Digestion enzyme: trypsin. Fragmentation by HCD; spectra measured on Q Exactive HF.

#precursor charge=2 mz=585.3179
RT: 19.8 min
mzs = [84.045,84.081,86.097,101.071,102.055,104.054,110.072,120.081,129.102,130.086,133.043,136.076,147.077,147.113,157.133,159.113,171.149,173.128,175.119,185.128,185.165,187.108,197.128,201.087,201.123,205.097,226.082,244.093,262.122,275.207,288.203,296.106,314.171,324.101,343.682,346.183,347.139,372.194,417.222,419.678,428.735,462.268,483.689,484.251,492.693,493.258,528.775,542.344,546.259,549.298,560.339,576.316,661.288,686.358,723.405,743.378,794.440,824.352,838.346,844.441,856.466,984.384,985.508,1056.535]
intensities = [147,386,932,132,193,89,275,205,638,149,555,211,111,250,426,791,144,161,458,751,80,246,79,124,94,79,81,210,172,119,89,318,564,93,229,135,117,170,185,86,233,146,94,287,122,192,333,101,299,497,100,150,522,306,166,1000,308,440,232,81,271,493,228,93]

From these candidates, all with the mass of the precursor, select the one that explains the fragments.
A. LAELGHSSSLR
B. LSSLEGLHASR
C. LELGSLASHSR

A, that is, LAELGHSSSLR.

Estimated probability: 0.99
Fragment matches: y7 (743.378); imm(L/I) (86.097); b2 (185.128); b3 (314.171); y5 (549.298); y1 (175.119); a2 (157.133); y10²⁺ (528.775); y6 (686.358); y9-H2O²⁺ (484.251); imm(H) (110.072); y8 (856.466); y8²⁺ (428.735); y6²⁺ (343.682); y9 (985.508); imm(E) (102.055); y9²⁺ (493.258); y7²⁺ (372.194); internal SL-CO (173.128); precursor-H2O²⁺ (576.316); imm(E-H2O) (84.045); y4 (462.268); internal AE (201.087); internal SL (201.123); y10 (1056.535); y2 (288.203)
Further peaks fit a co-eluting peptide: SVC[Carbamidomethyl]YDEAGNR (2+, m/z 585.74): b2 (187.108); y3 (346.183); b3 (347.139); y4 (417.222); y5 (546.259); y6 (661.288); y7 (824.352); y8 (984.384)